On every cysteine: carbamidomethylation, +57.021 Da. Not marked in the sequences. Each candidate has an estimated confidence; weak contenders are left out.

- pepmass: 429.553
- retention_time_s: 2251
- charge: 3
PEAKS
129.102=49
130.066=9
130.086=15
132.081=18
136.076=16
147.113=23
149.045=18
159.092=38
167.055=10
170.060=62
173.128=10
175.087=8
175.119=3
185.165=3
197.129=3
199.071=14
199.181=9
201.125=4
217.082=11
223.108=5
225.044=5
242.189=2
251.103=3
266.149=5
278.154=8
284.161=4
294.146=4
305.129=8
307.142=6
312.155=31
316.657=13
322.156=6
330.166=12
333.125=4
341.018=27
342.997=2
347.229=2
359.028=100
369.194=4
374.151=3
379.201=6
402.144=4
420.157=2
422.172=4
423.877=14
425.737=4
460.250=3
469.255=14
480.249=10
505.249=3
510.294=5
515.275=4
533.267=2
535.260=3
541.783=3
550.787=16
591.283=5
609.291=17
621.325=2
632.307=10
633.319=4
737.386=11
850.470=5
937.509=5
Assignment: WYSLKETTMK
Confidence: high
Alternative assignments: n/a
Modified residues: none; Elemental formula: C59H91N13O17S; Calculated mass: 1285.6377 Da; Intensity explained: 38%; Bonds covered: 9 of 9; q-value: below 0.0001; Measured neutral mass: 1285.637 Da; Residues the ladder does not order: none
Fragment annotation:
129.102	y1-H2O
130.086	y1-NH3
136.076	immonium Y
147.113	y1
159.092	immonium W
278.154	y2
284.161	y7(3+)
322.156	a2
369.194	y6(2+)
379.201	y3
423.877	prec-NH3(3+)
425.737	y7(2+)
460.250	y8-H2O(2+)
469.255	y8(2+)
480.249	y4
505.249	b8(2+)
541.783	y9-H2O(2+)
550.787	y9(2+)
591.283	y5-H2O
609.291	y5
737.386	y6
850.470	y7
937.509	y8

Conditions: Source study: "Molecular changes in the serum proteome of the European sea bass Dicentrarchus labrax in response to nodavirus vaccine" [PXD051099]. The sample comes from Dicentrarchus labrax. Conditions of this sample: material: blood serum. Digestion: trypsin. For these measurements the instrument was Orbitrap Exploris 480.